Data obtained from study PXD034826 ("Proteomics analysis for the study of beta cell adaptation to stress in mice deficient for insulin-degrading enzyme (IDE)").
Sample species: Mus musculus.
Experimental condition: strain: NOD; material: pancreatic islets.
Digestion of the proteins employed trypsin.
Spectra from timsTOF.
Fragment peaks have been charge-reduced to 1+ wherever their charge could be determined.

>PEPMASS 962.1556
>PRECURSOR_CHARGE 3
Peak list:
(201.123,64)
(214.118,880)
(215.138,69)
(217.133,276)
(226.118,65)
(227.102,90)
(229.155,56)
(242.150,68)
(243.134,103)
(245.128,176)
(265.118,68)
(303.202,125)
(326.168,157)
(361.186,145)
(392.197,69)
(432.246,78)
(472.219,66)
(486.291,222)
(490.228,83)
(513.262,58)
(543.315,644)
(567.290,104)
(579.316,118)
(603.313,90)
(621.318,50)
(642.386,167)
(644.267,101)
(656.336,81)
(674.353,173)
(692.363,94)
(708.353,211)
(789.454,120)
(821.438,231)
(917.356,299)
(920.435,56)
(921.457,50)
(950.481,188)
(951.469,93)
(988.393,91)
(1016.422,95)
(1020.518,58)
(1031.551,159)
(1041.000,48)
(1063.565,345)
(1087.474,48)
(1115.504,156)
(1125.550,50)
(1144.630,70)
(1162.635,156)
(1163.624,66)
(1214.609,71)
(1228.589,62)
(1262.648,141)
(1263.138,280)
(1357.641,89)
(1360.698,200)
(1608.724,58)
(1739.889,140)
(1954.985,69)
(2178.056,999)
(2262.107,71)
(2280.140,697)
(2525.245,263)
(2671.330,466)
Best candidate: [Carbamidomethyl]-GVFPFPEVSQHELSEINQFVGPLEK (70%)
Neutral mass: 2883.445 Da
Labelled peaks: 214.118 (b2), 326.168 (int. PEV), 361.186 (b3), 392.197 (int. FPF), 486.291 (y4), 543.315 (y5), 642.386 (y6), 789.454 (y7), 1031.551 (y9), 1144.630 (y10), 1262.648 (y22²⁺), 1360.698 (y12), 1739.889 (y15), 1954.985 (y17), 2262.107 (y20-H2O), 2280.140 (y20), 2671.330 (y23)